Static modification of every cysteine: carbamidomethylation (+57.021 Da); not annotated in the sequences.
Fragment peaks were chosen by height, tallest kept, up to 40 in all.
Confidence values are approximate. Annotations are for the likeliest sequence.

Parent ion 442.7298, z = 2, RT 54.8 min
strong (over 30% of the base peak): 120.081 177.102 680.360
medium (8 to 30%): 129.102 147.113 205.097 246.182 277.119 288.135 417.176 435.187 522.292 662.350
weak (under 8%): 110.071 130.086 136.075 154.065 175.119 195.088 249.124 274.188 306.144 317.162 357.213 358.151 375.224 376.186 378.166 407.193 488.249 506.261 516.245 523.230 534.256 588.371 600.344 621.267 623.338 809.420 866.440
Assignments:
a2	177.102
y6	680.360
Imm-F	120.081
y6-H2O	662.350
y2	246.182
int GTFE	435.187
b2	205.097
y4	522.292
int FGT-H2O	288.135
int FE	277.119
y1	147.113
y1-H2O	129.102
y5	623.338
y3-H2O	357.213
y3	375.224
y1-NH3	130.086
y7-H2O	809.420
int TFE	378.166
int FGT	306.144
int TF	249.124
int FEV	376.186
b6-H2O	621.267
Candidate: GFGTFEVK (confidence 99%)
Molecular formula: C42H61N9O12
Monoisotopic mass: 883.4440 Da
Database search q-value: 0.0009
Measured neutral mass: 883.445 Da
Specificity: one end was not made by the enzyme
Residues the ladder does not order: G1-F2

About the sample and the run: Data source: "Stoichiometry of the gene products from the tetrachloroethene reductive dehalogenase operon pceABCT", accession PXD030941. Proteins were digested with trypsin. Instrument for these spectra: Orbitrap Exploris 480.